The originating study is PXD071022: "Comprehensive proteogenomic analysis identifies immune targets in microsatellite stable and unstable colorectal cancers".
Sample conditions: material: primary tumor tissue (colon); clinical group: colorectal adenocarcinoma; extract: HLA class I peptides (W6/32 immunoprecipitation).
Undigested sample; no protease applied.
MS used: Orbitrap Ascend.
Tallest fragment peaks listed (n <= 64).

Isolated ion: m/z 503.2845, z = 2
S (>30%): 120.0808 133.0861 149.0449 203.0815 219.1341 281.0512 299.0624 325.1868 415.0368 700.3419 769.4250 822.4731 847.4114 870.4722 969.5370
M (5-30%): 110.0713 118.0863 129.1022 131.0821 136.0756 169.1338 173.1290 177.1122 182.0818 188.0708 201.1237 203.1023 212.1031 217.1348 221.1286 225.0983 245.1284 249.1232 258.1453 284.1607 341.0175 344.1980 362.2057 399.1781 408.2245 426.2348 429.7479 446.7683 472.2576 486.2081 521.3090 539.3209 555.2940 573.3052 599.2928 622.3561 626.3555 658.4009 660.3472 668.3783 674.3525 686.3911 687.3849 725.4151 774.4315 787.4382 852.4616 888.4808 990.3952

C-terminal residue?
V, that is, valine.

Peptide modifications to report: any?
No, none to report.

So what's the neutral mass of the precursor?
By the relation M = (m/z − 1.00728) × 2, M is 1004.554 Da.

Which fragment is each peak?
118.0863 -> y1, 219.1341 -> y2, 245.1284 -> b2, 344.1980 -> b3, 472.2576 -> b4, 573.3052 -> b5, 686.3911 -> b6, 787.4382 -> b7, 888.4808 -> b8, 201.1237 -> y2-18, 555.2940 -> b5-18, 668.3783 -> b6-18, 769.4250 -> b7-18, 870.4722 -> b8-18, 217.1348 -> a2, 325.1868 -> internal PVQ, 426.2348 -> internal PVQT, 539.3209 -> internal PVQTI, 120.0808 -> immonium F

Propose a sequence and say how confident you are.
FPVQTITTV [almost certain]
Looks chimeric with: GTFTLSHGW, 2+, precursor 503.24. Ions: 399.1781 -> y3, 486.2081 -> y4, 599.2928 -> y5, 700.3419 -> y6, 847.4114 -> y7